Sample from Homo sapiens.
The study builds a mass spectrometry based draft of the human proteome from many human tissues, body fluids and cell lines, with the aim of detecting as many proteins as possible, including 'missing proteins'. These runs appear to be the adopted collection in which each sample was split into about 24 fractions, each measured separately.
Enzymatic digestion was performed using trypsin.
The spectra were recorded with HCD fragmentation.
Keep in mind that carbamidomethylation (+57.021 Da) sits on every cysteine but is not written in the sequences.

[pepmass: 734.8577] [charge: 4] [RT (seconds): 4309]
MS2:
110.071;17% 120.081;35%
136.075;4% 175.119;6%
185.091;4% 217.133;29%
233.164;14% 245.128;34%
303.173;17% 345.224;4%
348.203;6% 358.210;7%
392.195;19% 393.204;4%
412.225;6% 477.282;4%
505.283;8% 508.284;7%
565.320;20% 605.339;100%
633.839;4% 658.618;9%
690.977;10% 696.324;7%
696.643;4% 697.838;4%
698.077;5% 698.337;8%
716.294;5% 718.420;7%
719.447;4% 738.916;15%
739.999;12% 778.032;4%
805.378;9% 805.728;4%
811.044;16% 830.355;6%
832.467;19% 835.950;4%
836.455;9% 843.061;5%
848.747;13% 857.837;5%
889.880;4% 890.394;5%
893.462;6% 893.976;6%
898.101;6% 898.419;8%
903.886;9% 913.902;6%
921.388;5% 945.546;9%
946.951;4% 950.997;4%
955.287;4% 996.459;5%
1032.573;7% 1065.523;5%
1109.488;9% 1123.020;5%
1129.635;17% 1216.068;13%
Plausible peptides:
1) FPFIGEDDNDDGHPLHPSLNIPYGIR via the M+1 peak	high, 90%
Chemical formula: C133H191N35O41; Theoretical neutral mass: 2934.3937 Da; Matched intensity: 76%; Backbone bonds with an ion: 20 of 25; Order not fixed by the main ion series: G5-E6, G12-H13, P14-H16, G24-I25
Peaks accounted for:
- y1, 175.119
- y3, 345.224
- y4, 508.284
- y5, 605.339
- y5²⁺, 303.173
- y6, 718.420
- y7, 832.467
- y8, 945.546
- y9, 1032.573
- y10, 1129.635
- y10²⁺, 565.320
- y13²⁺, 738.916
- y15²⁺, 835.950
- y16²⁺, 893.462
- y17²⁺, 950.997
- y19²⁺, 1065.523
- y20²⁺, 1123.020
- y22²⁺, 1216.068
- y22³⁺, 811.044
- y23³⁺, 848.747
- y25⁴⁺, 697.838
- b2, 245.128
- b3, 392.195
- b4, 505.283
- b8, 921.388
- b16²⁺, 903.886
- b20²⁺, 1109.488
- b20³⁺, 739.999
- a2, 217.133
- a4, 477.282
- PS internal, 185.091
- HPL internal, 348.203
- PFI internal, 358.210
- imm H, 110.071
- imm F, 120.081
- imm Y, 136.075
- y15²⁺ isotope, 836.455